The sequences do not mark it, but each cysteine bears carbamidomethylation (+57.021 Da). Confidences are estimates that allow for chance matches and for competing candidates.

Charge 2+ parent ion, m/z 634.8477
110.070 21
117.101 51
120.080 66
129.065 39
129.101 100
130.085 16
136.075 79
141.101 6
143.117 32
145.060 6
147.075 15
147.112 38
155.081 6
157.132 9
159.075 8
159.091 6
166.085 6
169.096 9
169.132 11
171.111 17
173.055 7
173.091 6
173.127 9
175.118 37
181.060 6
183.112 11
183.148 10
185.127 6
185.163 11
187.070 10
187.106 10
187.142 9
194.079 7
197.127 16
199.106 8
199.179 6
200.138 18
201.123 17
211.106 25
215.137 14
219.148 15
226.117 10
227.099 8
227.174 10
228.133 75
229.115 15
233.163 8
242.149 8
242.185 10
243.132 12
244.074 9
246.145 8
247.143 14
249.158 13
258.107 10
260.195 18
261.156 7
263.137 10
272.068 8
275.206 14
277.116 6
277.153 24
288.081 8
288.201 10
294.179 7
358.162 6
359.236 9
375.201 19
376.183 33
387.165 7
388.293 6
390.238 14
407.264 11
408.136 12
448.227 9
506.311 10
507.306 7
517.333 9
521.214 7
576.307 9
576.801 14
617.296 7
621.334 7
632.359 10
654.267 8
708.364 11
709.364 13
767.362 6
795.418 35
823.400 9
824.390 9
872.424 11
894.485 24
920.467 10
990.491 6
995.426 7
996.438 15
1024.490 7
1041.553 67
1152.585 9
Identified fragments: 147.112 [y1], 275.206 [y2], 388.293 [y3], 517.333 [y4], 632.359 [y5], 795.418 [y6], 894.485 [y7], 1041.553 [y8], 228.133 [b2], 375.201 [b3], 129.101 [y1-H2O], 130.085 [y1-NH3], 1152.585 [y9-NH3], 576.307 [y9-H2O^2], 576.801 [y9-NH3^2], 211.106 [b2-NH3], 200.138 [a2], 408.136 [internal YDE], 120.080 [immonium F], 136.075 [immonium Y]
Suggested sequence: VQFVYDELKK
Posterior probability: 0.99
Modifications: none
Molecular formula: C60H93N13O17
Calculated monoisotopic mass: 1267.6812 Da
Matched intensity: 41%
Neutral mass: 1267.681 Da

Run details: Sample details: organism: human gut metagenome; material: feces (ex vivo cultured gut microbiota). Digestion of the proteins employed trypsin. Spectra were recorded on Orbitrap Exploris 480 using HCD fragmentation.